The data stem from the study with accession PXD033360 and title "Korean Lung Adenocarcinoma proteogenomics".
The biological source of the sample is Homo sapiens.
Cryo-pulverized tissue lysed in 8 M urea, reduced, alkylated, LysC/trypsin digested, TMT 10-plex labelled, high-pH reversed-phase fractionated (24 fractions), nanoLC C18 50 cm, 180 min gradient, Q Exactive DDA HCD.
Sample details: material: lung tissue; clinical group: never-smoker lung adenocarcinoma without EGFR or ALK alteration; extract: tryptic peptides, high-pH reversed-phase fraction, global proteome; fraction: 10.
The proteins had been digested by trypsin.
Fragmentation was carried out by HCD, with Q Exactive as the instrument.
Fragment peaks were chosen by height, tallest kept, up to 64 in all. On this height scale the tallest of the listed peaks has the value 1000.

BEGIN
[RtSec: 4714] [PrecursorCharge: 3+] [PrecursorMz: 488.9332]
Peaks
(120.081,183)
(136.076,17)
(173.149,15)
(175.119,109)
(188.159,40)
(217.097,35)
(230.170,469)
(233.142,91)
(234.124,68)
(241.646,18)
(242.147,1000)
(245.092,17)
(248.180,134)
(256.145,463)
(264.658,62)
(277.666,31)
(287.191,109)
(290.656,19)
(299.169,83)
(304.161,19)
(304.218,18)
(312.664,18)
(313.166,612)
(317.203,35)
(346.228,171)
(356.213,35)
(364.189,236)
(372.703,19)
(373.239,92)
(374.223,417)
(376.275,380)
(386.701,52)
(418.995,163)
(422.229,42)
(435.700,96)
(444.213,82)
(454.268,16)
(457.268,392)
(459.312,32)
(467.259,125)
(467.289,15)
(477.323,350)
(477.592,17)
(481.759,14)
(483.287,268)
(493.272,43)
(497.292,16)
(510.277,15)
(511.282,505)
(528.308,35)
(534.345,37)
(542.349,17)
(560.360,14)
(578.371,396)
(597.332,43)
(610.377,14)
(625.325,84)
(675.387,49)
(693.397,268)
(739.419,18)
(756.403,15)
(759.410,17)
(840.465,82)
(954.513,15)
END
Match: [TMT6plex]-GSHNFDTTK[TMT6plex] [confident, 99%]
Mods: a TMT 6/10/11-plex tag on the N-terminus and a TMT 6/10/11-plex tag on K9; Formula: C58[13C]8H103N15[15N]2O20; Calculated monoisotopic mass: 1463.7774 Da; Precursor error: +0.2 ppm; Share of listed intensity explained: 63%; Cleavages seen: 8 of 8; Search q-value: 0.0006; Protein match: Collagen alpha-1(VI) chain (COL6A1, P12109); Precursor neutral mass: 1463.778 Da; Specificity: one end was not made by the enzyme; Stretches of unproven order: none
Explained peaks: 120.081 -> Imm-F, 230.170 -> tag ion, 256.145 -> b3^2, 287.191 -> b1, 304.161 -> b4-H2O^2, 313.166 -> b4^2, 346.228 -> a2, 356.213 -> b2-H2O, 374.223 -> b2, 376.275 -> y1, 386.701 -> b5^2, 435.700 -> b6-NH3^2, 444.213 -> b6^2, 459.312 -> y2-H2O, 477.323 -> y2, 483.287 -> a3, 493.272 -> b3-H2O, 511.282 -> b3, 560.360 -> y3-H2O, 578.371 -> y3, 597.332 -> a4, 625.325 -> b4, 675.387 -> y4-H2O, 693.397 -> y4, 840.465 -> y5, 954.513 -> y6